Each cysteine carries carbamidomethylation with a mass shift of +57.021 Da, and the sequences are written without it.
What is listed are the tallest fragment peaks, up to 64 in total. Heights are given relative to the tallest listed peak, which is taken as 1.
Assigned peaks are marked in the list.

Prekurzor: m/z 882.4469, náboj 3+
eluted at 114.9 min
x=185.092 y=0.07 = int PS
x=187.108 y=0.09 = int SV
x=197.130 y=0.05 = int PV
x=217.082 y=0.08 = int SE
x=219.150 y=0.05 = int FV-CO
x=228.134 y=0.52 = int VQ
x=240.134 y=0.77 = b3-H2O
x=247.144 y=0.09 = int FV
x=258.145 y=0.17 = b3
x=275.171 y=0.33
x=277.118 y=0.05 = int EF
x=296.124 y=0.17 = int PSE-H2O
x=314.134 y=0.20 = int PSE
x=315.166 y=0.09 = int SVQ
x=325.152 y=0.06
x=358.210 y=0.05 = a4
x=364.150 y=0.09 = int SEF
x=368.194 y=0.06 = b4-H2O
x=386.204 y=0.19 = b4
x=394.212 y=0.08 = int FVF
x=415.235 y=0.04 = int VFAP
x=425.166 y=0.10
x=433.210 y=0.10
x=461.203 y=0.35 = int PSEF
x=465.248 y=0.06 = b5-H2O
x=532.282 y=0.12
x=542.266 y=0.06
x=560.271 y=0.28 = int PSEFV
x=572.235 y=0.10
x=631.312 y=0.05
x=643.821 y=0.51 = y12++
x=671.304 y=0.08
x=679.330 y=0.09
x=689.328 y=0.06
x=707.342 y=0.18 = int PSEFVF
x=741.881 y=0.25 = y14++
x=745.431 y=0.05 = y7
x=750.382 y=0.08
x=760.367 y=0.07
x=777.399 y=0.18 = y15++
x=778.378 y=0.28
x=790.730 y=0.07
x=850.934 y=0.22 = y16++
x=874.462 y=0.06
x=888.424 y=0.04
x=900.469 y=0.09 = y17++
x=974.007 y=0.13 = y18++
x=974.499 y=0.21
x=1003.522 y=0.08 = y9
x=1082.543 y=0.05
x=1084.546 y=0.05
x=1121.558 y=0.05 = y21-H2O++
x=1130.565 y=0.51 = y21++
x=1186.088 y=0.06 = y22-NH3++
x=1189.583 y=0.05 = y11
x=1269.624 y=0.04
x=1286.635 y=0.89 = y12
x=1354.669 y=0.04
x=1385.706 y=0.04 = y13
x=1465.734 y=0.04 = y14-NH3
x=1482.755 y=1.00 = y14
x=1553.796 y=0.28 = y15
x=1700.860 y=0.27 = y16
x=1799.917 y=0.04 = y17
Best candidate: ASVQPSEFVFAPVPGEEEATRNGVK [near certain, 99%]
Molecular formula: C117H181N31O39
Calculated monoisotopic mass: 2644.3133 Da
Bond coverage: 12 of 24
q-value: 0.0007
From protein: 3-methyl-2-oxobutanoate dehydrogenase (2-methylpropanoyl-transferring) (LtaPh_3501600, A0A640KSL7)
Protein positions: 24-48
Termini: one end was not made by the enzyme

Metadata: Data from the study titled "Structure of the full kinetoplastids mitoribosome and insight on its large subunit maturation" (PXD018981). Species in the dataset: Leishmania tarentolae and Trypanosoma cruzi cruzi. Protease: trypsin. How were the spectra acquired? On Q Exactive, using HCD.